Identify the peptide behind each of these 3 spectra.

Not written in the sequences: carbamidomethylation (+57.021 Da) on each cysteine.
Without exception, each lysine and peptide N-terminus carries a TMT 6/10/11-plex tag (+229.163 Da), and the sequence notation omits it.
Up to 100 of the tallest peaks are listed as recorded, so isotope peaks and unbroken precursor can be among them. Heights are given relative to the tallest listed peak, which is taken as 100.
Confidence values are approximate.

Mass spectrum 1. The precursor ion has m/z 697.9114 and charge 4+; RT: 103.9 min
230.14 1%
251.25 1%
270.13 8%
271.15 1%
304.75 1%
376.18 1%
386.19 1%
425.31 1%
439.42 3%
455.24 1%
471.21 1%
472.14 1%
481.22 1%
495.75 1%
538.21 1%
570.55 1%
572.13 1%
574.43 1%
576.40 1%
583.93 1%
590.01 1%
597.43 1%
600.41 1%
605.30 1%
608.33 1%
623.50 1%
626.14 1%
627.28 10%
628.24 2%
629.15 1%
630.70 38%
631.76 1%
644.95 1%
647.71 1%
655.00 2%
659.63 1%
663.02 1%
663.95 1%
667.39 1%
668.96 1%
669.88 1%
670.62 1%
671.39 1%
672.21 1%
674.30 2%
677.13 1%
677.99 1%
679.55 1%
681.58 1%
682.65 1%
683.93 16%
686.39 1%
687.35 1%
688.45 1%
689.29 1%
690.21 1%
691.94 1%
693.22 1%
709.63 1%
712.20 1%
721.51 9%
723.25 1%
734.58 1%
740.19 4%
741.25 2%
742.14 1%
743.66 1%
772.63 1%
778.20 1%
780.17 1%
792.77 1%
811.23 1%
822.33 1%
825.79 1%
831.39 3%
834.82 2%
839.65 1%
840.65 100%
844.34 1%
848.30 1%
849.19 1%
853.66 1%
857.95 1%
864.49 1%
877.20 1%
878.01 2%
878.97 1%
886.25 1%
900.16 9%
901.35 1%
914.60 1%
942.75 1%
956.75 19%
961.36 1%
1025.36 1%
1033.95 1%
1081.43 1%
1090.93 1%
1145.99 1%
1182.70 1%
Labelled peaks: 270.13 y_3 | 627.28 y_4 | 740.19 y_5 | 439.42 y_6^2 | 900.16 b_15^2 | 956.75 b_16^2 | 683.93 b_17^3 | 721.51 b_18^3 | 840.65 b_19^3 | 831.39 b_5-NH3 | 628.24 y_4 M+1 | 741.25 y_5 M+1
Top candidate: ENVIYILAARPNSGAIHLKPPG (confidence 90%)
Modifications: only the fixed ones
Calculated mass: 2787.6165 Da
Error: -0.0 ppm
Bonds covered: 5 of 21

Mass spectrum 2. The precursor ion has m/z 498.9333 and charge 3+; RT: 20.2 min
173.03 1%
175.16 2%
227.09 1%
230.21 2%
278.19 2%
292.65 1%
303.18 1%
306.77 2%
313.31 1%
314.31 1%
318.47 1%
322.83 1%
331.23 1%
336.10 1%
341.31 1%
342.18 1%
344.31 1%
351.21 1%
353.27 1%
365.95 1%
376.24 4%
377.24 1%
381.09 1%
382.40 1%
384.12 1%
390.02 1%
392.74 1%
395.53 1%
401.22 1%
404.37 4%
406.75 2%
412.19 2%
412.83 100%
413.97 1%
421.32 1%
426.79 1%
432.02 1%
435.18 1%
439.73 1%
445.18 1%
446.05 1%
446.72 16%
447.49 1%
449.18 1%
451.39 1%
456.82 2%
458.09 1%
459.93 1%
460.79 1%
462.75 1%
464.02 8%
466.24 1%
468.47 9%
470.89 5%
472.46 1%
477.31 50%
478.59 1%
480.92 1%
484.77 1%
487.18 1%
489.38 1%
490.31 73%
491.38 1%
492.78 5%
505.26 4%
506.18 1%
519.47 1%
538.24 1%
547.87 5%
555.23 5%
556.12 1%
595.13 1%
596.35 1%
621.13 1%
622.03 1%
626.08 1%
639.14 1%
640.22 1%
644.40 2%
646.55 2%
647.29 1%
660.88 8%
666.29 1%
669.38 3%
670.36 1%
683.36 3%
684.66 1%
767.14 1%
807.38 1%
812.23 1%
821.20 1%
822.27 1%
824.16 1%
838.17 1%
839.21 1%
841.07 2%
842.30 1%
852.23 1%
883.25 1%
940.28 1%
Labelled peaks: 278.19 y_5^2 | 470.89 b_7^2 | 547.87 b_9^2 | 660.88 b_11^2
Top candidate: RPEAEGAPGPER (confidence 90%)
Modifications: only the fixed ones
Calculated mass: 1493.7789 Da
Error: -0.6 ppm
Bonds covered: 3 of 11

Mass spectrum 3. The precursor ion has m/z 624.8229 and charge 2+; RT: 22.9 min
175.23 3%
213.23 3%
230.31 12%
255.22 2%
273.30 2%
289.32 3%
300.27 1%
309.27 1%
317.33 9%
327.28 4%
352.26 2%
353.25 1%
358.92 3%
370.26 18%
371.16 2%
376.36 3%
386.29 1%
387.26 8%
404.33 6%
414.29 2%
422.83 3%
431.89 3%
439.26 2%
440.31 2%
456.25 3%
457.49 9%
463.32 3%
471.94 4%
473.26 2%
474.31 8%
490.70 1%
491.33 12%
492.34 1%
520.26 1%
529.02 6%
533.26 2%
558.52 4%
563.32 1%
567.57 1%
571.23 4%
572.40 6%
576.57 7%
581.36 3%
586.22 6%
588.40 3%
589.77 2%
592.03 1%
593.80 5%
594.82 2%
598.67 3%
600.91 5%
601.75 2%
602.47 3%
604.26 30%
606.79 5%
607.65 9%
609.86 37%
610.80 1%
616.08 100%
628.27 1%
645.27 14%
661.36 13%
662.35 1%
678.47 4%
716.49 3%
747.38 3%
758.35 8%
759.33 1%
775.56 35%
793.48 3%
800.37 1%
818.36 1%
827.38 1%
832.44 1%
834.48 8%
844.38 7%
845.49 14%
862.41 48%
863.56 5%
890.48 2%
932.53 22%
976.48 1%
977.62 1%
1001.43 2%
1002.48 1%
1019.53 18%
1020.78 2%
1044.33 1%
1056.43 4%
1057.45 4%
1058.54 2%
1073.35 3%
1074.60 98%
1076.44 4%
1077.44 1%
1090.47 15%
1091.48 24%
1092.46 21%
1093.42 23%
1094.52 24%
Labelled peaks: 175.23 y_1 | 387.26 y_3 | 474.31 y_4 | 588.40 y_5 | 645.27 y_6 | 758.35 y_7 | 845.49 y_8 | 932.53 y_9 | 317.33 b_1 | 404.33 b_2 | 491.33 b_3 | 604.26 b_4 | 661.36 b_5 | 775.56 b_6 | 862.41 b_7 | 1074.60 b_9 | 273.30 y_2-NH3 | 370.26 y_3-NH3 | 456.25 y_4-H2O | 571.23 y_5-NH3 | 844.38 b_7-H2O | 1057.45 b_9-NH3 | 289.32 a_1 | 376.36 a_2 | 463.32 a_3 | 576.57 a_4 | 834.48 a_7 | 616.08 parent-H2O^2 | 371.16 y_3-NH3 M+1 | 492.34 b_3 M+1 | 662.35 b_5 M+1 | 759.33 y_7 M+1 | 863.56 b_7 M+1 | 1058.54 b_9-NH3 M+1
Top candidate: SSSLGNSPDR (confidence 99%)
Modifications: only the fixed ones
Calculated mass: 1247.6309 Da
Error: +0.3 ppm
Bonds covered: 8 of 9

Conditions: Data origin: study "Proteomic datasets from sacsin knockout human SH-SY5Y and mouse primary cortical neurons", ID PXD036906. Sample organism: Mus musculus. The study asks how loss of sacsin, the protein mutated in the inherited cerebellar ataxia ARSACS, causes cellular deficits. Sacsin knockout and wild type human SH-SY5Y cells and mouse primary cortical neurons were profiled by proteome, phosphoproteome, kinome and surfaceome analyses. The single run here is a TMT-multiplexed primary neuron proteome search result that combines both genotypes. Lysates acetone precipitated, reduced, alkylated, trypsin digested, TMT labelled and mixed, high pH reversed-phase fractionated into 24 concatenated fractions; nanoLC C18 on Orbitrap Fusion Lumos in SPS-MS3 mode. The proteins had been digested by trypsin. Precursors were fragmented using CID. Fragment masses are of low resolution, good to about 0.5 m/z.